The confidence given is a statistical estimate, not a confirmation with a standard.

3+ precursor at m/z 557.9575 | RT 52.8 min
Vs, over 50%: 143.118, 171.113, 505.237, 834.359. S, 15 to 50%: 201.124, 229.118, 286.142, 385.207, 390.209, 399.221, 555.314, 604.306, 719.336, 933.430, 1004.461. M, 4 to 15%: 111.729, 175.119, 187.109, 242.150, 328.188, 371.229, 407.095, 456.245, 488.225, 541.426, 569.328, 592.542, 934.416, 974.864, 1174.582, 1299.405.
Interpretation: AVDIVGIAVDDVDQSR 99%
Modified residues: none
Chemical formula: C70H118N20O27
Theoretical neutral mass: 1670.8475 Da
Mass error: +1.9 ppm
Backbone bonds with an ion: 13 of 15
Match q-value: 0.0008
Neutral mass: 1670.851 Da
Stretches of unproven order: A1-V2, Q14-S15
Labelled peaks:
  143.12 a(2)
  171.11 b(2)
  175.12 y(1)
  201.12 internal DI-CO
  229.12 internal DI
  242.15 internal GIA
  286.14 b(3)
  328.19 internal VDI
  371.23 a(4)
  385.21 internal DIVG
  390.21 y(3)
  399.22 b(4)
  505.24 y(4)
  555.31 b(6)
  604.31 y(5)
  719.34 y(6)
  834.36 y(7)
  933.43 y(8)
  1004.46 y(9)
  1174.58 y(11)

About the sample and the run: Proteolytic enzyme: trypsin. Which instrument and fragmentation? Q Exactive and HCD.